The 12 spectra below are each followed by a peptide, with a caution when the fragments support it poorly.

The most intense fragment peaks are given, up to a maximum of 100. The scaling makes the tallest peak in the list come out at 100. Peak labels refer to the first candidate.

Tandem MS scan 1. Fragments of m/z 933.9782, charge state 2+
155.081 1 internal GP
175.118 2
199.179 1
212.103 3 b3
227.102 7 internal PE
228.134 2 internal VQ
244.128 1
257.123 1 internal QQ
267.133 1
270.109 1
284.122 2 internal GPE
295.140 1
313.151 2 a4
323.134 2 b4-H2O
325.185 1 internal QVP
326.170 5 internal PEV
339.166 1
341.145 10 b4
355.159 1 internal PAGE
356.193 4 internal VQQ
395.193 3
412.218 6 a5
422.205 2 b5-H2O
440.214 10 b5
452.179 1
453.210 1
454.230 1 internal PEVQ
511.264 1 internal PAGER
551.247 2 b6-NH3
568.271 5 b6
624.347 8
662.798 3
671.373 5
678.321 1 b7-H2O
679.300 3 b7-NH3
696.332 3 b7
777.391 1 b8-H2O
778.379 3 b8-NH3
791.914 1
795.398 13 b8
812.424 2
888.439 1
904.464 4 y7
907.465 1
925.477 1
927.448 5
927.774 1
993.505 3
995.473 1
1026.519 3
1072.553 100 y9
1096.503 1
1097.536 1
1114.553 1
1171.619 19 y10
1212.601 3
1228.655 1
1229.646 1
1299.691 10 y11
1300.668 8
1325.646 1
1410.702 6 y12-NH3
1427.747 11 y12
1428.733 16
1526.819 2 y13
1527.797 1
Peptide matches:
1. GGPEVQQVPAGERPLWF: very likely
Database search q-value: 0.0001; Species: Homo sapiens; Precursor neutral mass: 1865.942 Da; Stretches of unproven order: G1-P3, P9-A10, G11-F17

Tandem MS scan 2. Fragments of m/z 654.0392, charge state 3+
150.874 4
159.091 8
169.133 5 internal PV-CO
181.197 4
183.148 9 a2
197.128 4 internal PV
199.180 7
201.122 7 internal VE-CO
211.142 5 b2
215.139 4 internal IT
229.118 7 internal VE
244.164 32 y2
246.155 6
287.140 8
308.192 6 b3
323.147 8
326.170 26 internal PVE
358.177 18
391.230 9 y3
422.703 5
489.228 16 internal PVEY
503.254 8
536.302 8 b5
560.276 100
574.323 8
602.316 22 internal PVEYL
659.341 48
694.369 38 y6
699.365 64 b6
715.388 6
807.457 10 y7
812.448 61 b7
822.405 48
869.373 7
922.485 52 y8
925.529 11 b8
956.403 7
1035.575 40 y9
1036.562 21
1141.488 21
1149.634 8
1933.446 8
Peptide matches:
1. PLPVEYLIIDITTTFPK: near certain
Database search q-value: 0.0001; Species: Homo sapiens; Precursor neutral mass: 1959.096 Da; Stretches of unproven order: P1-L2, V4-E5, P16-K17

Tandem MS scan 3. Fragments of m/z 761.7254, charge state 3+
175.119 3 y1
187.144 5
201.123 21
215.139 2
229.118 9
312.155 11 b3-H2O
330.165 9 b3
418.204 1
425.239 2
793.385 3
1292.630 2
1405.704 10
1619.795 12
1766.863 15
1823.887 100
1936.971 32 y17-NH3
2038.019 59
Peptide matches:
1. TDLPEEKPDATPQNPFLKSR: long shot
Precursor neutral mass: 2282.154 Da

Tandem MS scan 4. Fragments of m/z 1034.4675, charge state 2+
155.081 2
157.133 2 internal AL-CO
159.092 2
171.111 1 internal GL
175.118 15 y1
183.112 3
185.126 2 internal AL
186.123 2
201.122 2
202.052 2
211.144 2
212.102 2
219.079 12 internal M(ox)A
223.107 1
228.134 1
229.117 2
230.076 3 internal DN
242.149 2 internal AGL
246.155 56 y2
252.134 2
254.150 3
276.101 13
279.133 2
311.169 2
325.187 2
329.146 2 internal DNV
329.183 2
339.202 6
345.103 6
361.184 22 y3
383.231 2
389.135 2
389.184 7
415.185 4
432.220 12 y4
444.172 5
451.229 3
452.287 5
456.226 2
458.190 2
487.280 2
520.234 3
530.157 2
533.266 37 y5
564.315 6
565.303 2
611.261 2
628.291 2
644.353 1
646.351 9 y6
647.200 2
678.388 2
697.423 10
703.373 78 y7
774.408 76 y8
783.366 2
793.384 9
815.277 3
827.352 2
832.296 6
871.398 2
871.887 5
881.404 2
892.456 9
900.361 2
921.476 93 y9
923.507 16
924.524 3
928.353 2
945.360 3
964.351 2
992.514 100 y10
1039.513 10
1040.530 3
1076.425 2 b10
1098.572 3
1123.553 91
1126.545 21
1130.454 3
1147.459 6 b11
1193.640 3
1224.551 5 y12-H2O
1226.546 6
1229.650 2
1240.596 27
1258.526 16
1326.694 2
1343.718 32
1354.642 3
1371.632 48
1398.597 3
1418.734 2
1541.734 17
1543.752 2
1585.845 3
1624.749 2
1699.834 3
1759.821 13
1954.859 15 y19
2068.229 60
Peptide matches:
1. ICALD(-h2o)DNVCM(ox)AFAGLTADAR: long shot
2. ICALDD(-h2o)NVCM(ox)AFAGLTADAR: long shot
Precursor neutral mass: 2066.920 Da

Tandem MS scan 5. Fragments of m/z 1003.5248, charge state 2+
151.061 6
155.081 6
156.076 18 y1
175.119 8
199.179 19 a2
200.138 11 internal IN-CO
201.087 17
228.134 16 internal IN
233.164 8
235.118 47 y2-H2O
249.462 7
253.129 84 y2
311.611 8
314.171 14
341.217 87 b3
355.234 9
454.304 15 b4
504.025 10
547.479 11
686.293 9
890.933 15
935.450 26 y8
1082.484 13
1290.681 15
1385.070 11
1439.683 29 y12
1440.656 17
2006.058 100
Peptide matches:
1. LINLLEEVFHLMETAPH: very likely
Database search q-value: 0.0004; Species: Homo sapiens; Precursor neutral mass: 2005.035 Da; Stretches of unproven order: L1-N3, E6-F9, H10-A15

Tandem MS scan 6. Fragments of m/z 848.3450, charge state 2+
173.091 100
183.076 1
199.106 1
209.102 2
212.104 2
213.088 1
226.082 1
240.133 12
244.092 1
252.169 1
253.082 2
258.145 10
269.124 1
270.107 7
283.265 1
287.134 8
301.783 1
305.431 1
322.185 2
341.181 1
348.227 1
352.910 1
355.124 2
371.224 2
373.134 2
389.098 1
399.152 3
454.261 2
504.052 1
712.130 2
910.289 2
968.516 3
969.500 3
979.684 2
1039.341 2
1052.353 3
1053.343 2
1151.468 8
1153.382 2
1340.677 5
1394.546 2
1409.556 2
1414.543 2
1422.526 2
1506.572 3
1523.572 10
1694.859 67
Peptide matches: no reliable match
Precursor neutral mass: 1694.675 Da

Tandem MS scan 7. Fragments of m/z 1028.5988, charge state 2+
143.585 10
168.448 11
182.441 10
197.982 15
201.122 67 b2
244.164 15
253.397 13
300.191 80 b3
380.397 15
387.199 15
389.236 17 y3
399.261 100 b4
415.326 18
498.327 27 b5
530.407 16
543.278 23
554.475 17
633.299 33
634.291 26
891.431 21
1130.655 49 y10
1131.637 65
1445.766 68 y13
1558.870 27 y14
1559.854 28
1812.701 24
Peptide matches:
1. SLVVVIDSITAQTLQVLEK: very likely
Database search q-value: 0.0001; Species: Homo sapiens; Precursor neutral mass: 2055.183 Da; Stretches of unproven order: S1-L2, D7-I9, T10-V16, L17-K19

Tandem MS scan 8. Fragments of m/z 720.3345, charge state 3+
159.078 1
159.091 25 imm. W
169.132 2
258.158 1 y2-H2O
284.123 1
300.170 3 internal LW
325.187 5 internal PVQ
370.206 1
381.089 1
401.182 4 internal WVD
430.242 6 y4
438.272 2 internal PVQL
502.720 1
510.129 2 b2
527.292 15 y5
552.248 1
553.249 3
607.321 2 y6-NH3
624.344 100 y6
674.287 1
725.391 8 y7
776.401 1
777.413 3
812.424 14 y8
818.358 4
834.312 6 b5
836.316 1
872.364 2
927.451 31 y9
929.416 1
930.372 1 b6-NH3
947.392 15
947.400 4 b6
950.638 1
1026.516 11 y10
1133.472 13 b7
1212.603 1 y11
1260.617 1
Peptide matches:
1. TC(gsh)PVQLWVDSTPPPGTR: very likely
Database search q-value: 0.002; Species: Homo sapiens; Precursor neutral mass: 2157.982 Da; Stretches of unproven order: T1-C2, P3-Q5, P14-R17

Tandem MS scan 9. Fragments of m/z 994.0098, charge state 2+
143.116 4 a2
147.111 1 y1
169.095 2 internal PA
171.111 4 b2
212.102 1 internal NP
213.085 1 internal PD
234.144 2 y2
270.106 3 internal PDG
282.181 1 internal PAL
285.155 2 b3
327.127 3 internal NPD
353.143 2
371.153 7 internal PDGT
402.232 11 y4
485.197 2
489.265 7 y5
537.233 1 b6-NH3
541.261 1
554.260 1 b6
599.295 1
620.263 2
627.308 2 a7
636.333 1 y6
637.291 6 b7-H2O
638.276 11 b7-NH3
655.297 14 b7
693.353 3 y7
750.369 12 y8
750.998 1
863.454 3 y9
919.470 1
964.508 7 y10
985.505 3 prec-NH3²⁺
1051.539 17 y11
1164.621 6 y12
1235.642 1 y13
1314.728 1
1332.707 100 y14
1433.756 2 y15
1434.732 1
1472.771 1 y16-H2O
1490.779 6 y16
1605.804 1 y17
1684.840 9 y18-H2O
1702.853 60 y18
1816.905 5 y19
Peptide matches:
1. GLNPDGTPALSTLGGFSPASK: near certain
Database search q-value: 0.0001; Species: Homo sapiens; Precursor neutral mass: 1986.005 Da; Stretches of unproven order: G1-L2, P18-A19

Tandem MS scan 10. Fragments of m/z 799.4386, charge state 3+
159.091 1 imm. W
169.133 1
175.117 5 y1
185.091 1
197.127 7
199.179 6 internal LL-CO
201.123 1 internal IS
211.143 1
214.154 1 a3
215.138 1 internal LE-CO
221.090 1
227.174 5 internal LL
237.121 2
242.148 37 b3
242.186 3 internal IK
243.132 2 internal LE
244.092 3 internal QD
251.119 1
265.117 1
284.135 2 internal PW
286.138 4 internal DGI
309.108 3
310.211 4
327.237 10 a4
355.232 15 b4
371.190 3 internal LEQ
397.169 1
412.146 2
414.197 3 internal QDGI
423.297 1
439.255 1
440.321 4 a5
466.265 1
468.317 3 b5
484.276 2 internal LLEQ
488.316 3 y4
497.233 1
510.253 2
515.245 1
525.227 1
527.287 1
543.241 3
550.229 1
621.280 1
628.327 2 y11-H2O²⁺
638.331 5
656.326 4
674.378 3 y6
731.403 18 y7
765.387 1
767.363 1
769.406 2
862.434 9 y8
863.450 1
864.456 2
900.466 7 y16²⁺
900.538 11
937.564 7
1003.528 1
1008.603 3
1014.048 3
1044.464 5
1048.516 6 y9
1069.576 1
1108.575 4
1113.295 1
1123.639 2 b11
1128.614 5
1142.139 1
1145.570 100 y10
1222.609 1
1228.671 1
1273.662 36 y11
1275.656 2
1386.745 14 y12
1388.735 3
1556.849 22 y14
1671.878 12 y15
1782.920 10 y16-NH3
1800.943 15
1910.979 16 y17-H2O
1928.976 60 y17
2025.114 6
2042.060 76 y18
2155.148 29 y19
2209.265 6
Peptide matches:
1. GALLLEQDGIIKPWMGGEISLR: near certain
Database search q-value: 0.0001; Species: Escherichia coli; Precursor neutral mass: 2395.294 Da; Stretches of unproven order: G1-L3, G9-I10, G17-E18, I19-L21

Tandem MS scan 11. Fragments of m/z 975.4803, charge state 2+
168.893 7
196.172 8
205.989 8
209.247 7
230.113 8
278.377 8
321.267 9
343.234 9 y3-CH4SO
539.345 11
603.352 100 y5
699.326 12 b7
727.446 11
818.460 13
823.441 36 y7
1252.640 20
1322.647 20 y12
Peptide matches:
1. VDDGLQAAEEVGYPVM(ox)IK: toss-up
Precursor neutral mass: 1948.946 Da

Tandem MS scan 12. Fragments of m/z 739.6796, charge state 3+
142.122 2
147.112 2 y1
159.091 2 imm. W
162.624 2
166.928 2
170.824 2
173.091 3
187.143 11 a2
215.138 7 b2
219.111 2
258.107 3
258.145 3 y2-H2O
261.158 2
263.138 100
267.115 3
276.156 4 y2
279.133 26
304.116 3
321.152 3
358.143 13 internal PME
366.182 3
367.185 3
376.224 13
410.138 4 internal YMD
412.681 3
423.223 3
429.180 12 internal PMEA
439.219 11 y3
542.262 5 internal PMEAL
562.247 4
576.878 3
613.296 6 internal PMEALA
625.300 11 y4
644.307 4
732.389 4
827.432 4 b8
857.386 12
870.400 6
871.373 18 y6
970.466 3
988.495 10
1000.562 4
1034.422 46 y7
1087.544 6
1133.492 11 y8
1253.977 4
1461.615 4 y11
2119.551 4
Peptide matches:
1. ITPMEALAEQVYMDWYEK: near certain
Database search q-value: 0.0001; Species: Homo sapiens; Precursor neutral mass: 2216.017 Da; Stretches of unproven order: I1-T2, P3-L7, E9-Q10, M13-D14

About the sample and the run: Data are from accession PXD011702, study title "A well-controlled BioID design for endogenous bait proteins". Source organism: Homo sapiens. For digestion, trypsin was used. Spectra were acquired on Q Exactive. Charge deconvolution was applied to those fragments whose charge was readable.